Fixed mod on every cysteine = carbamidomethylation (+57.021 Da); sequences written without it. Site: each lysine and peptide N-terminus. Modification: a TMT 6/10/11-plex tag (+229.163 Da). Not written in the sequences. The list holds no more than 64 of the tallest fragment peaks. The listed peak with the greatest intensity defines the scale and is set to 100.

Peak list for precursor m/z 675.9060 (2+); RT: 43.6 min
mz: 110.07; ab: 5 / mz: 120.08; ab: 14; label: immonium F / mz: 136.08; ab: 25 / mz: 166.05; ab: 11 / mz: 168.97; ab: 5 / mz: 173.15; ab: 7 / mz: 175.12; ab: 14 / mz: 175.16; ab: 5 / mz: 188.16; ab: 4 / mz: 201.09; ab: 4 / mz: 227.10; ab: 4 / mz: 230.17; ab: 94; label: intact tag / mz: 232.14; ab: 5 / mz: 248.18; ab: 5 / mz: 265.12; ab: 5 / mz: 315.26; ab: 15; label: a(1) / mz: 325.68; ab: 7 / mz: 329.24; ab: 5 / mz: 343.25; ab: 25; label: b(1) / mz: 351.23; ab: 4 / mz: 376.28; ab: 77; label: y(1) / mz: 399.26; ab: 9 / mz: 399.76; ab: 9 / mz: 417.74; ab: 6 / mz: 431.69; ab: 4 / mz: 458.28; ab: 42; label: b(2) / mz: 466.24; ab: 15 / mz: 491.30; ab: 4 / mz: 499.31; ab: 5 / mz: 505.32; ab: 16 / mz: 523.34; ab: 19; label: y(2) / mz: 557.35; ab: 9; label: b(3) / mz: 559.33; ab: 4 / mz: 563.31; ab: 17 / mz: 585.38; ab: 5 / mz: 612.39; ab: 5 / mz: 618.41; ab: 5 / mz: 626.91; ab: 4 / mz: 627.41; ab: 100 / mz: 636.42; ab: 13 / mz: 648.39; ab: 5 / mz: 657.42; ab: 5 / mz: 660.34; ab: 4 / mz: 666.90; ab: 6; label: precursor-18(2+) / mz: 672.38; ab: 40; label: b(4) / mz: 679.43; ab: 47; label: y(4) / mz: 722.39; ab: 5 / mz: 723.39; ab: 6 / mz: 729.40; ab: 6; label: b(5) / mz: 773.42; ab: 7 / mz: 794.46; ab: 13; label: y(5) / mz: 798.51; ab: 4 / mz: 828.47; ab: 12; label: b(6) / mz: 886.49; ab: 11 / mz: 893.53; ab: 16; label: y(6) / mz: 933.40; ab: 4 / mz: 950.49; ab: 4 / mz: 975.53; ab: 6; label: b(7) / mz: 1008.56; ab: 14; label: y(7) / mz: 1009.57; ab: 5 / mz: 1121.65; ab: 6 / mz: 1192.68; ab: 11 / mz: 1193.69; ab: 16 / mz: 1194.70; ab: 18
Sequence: LDVDGVFK
Probability: 0.99
Other contenders: none close
Elemental formula: C57[13C]8H105N11[15N]2O17; Theoretical neutral mass: 1349.7960 Da; Cleavages seen: 7 of 7; From protein: Cytidylate kinase (cmk, A0ABX6NG19); Neutral mass: 1349.797 Da; Order taken from the database: none

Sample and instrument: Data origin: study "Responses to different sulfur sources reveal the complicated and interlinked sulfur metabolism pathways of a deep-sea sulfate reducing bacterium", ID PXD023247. Organism: Oceanidesulfovibrio marinus. Sample details: run type: fraction series; strain: CS1; material: cells. Digestion of the proteins employed trypsin. Acquisition: HCD on Q Exactive Plus.